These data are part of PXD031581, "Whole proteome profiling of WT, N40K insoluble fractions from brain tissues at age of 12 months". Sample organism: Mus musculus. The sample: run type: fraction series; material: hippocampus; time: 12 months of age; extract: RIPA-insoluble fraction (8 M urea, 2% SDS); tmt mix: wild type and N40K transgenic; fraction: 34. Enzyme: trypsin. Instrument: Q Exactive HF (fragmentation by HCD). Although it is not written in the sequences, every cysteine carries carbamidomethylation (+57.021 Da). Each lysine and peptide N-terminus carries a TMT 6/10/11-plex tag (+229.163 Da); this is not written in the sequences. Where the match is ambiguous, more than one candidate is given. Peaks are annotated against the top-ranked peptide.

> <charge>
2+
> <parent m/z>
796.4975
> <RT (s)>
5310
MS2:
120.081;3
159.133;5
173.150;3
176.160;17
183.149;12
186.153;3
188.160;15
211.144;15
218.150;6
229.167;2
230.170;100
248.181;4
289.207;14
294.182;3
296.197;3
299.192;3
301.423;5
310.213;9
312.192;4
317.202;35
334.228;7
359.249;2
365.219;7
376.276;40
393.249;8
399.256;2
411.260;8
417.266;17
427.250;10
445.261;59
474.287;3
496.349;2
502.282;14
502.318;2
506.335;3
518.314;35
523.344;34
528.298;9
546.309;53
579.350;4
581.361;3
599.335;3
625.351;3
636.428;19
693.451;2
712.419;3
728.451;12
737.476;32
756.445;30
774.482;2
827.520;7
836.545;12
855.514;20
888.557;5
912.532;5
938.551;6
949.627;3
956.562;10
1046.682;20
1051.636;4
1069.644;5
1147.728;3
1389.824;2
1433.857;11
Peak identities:
ion	m/z
y1	376.28
y2	523.34
y3	636.43
y4	737.48
y5	836.55
y6	949.63
y7	1046.68
y8	1147.73
b1	317.20
b2	445.26
b3	546.31
b5	756.45
b6	855.51
b7	956.56
b8	1069.64
y1-NH3	359.25
b2-H2O	427.25
b3-H2O	528.30
b4-H2O	625.35
b7-H2O	938.55
b8-H2O	1051.64
a1	289.21
a2	417.27
a3	518.31
a5	728.45
a6	827.52
internal PL-CO	183.15
internal PL	211.14
internal TPL-H2O	294.18
internal PLV	310.21
internal TPL	312.19
internal TPLV	411.26
immonium F	120.08
intact tag	230.17
Shortlist: {"SQTPLVTLFK": "high, 99%"}
Chemical formula: C69[13C]8H128N14[15N]2O19
Precursor mass error: +3.4 ppm
Matched intensity: 81%
Bonds covered: 9 of 9
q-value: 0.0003
From protein: Pro-opiomelanocortin (Pomc, P01193)
Residues: 214-223
Species: Mus musculus